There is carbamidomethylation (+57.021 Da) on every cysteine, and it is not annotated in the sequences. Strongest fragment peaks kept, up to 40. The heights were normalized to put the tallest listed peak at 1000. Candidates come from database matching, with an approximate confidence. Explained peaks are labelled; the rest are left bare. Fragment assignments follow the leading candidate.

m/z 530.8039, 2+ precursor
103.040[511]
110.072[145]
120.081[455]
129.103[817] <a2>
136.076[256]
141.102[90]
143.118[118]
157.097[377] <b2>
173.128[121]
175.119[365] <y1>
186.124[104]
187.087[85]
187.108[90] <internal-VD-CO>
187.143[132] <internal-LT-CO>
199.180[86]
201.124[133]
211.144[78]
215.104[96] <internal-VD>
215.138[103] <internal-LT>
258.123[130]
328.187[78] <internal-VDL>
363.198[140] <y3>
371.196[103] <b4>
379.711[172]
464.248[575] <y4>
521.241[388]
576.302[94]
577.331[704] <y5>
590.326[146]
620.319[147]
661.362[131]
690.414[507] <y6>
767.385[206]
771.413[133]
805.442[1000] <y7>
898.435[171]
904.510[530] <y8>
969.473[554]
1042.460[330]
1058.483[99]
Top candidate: GVVDLLTSTR
Estimated probability: 0.99
Modifications: none
Formula: C45H81N13O16
Calculated mass: 1059.5924 Da
Bond coverage: 7 of 9
From protein: Ethanolamine phosphotransferase (Tb10.389.0140, Q388R8)
Residues: 2-11
Species: Trypanosoma brucei
Neutral mass: 1059.593 Da
Residues whose order the peaks leave open: G1-V2, S8-T9

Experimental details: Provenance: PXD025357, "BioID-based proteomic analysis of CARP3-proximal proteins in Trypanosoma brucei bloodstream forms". The biological source of the sample is Trypanosoma brucei. Conditions of this sample: material: cells; time: bloodstream form. The digest was prepared with trypsin. Run on Q Exactive. Multiply charged fragments may be listed at their singly charged m/z, since the data were charge-deconvoluted.